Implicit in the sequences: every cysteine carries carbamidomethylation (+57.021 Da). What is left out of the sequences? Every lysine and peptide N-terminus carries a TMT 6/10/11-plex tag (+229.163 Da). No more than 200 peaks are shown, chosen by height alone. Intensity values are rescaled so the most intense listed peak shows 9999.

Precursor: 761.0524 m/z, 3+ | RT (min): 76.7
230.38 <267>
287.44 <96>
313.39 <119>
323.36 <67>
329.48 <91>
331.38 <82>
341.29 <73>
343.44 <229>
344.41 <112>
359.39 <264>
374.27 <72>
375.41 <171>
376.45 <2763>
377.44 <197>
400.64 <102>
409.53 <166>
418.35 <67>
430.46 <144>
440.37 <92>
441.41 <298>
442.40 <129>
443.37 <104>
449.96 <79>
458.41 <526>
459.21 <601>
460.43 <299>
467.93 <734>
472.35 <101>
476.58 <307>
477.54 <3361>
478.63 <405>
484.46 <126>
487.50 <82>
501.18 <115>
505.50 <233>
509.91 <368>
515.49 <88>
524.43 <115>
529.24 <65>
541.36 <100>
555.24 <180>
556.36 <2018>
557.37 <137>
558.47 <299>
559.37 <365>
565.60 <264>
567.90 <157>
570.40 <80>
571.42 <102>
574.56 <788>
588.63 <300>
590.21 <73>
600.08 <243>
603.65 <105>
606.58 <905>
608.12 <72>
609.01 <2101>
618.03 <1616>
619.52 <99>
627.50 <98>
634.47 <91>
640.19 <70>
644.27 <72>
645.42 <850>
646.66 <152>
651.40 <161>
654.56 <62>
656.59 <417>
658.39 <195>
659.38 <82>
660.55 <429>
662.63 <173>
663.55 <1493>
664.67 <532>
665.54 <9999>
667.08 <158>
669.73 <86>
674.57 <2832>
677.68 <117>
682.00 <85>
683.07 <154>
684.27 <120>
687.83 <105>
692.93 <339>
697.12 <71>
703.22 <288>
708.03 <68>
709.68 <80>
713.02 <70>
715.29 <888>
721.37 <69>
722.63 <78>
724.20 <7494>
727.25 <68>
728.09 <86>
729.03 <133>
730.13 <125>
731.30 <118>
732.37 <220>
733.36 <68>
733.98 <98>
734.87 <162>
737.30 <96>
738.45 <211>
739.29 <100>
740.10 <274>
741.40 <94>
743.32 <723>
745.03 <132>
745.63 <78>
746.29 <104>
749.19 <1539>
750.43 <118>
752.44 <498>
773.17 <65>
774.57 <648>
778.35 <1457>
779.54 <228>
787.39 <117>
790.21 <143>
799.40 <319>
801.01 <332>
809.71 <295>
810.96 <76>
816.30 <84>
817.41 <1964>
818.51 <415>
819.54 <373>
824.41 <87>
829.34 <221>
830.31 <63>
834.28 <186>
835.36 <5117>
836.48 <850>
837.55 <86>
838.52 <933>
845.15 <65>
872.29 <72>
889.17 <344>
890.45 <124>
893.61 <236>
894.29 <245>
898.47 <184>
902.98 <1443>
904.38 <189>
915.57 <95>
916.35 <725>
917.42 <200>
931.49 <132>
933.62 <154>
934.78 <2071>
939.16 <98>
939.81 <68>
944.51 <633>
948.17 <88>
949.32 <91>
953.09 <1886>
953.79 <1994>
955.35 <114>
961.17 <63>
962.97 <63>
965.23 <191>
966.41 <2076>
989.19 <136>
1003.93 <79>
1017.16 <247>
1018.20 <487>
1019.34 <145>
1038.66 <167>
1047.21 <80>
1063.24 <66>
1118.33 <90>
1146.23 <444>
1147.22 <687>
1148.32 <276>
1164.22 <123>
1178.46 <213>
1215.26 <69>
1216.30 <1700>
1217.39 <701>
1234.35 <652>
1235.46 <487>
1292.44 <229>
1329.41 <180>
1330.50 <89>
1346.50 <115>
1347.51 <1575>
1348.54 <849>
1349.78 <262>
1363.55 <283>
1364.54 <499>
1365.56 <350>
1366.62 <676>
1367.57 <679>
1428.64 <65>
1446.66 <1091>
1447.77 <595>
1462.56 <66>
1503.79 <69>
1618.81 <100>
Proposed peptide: ISQSEDEESIVGDGETK [99%]
Modifications: only the fixed ones
Formula: C89[13C]8H159N21[15N]2O39
Monoisotopic mass: 2280.1375 Da
Error: -0.9 ppm
Share of listed intensity explained: 60%
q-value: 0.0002
From protein: Stannin (SNN, O75324)
Protein's organism: Homo sapiens
Precursor neutral mass: 2280.135 Da
Peak identities:
376.45: y1
477.54: y2
606.58: y3
663.55: y4
778.35: y5
835.36: y6
934.78: y7
467.93: y7^2+
343.44: b1
558.47: b3
645.42: b4
774.57: b5
574.56: b8^2+
618.03: b9^2+
1347.51: b10
674.57: b10^2+
1446.66: b11
724.20: b11^2+
752.44: b12^2+
838.52: b14^2+
902.98: b15^2+
953.79: b16^2+
359.39: y1-NH3
817.41: y6-H2O
609.01: b9-H2O^2+
665.54: b10-H2O^2+
715.29: b11-H2O^2+
377.44: y1 isotope
478.63: y2 isotope
664.67: y4 isotope
779.54: y5 isotope
836.48: y6 isotope
1348.54: b10 isotope
1447.77: b11 isotope

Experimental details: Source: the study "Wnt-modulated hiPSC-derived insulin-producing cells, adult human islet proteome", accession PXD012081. The biological material was derived from Homo sapiens. Sample details: run type: fraction series; material: hiPSC-derived pancreatic endocrine cells and adult pancreatic islets (mixed in TMT pool); extract: basic pH reversed-phase peptide fraction. Proteins were subjected to digestion with trypsin. Tandem mass spectra were obtained on Orbitrap Fusion by means of CID fragmentation. Fragment tolerance: 0.5 m/z.